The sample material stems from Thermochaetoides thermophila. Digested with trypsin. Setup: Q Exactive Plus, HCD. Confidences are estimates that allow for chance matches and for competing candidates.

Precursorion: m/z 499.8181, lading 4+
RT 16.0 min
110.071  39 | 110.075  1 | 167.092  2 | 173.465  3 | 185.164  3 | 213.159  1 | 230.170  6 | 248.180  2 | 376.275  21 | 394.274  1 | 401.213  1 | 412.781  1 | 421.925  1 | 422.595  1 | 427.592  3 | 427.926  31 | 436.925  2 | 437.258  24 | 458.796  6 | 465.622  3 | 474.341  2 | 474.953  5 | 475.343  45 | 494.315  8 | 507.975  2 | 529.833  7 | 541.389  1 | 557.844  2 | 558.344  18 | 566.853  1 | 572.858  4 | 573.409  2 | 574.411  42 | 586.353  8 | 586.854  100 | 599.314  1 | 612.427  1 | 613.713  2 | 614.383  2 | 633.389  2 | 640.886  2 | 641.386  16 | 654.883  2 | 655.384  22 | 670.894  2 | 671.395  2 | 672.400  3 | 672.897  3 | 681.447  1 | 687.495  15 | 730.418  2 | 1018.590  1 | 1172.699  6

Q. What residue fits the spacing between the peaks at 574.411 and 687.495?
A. That is a gap of 113.084, so it matches leucine or isoleucine (L/I) (residue mass 113.084).

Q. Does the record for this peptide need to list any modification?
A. Yes. The peptide carries the following: a TMT 6/10/11-plex tag on the N-terminus, a TMT 6/10/11-plex tag on K1 and a TMT 6/10/11-plex tag on K13.

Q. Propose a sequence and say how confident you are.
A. [TMT6plex]-K[TMT6plex]SIEAAGGHLVVK[TMT6plex] (confidence 0.99)

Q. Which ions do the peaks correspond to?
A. 586.854 b8++, 475.343 y2, 574.411 y3, 110.071 Imm-H, 437.258 b9+++, 655.384 b9++, 376.275 y1, 558.344 b7++, 687.495 y4, 494.315 b5++, 529.833 b6++, 1172.699 b8, 230.170 cleaved tag, 458.796 b4++, 474.953 b10+++, 185.164 int. LV-CO, 507.975 b11+++, 213.159 int. LV, 412.781 y5++, 394.274 b3++

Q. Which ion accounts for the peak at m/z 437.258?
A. m/z 437.258 is identified as b9+++, representing the first 9 residues (KSIEAAGGH), charge 3+.

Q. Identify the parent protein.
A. Eukaryotic translation initiation factor 2 subunit alpha (CTHT_0032740, G0S597, Chaetomium thermophilum), residues 253 to 265.

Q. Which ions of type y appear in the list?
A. y1, y2, y3, y4 and y5.

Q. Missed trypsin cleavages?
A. The count is 1, after K1.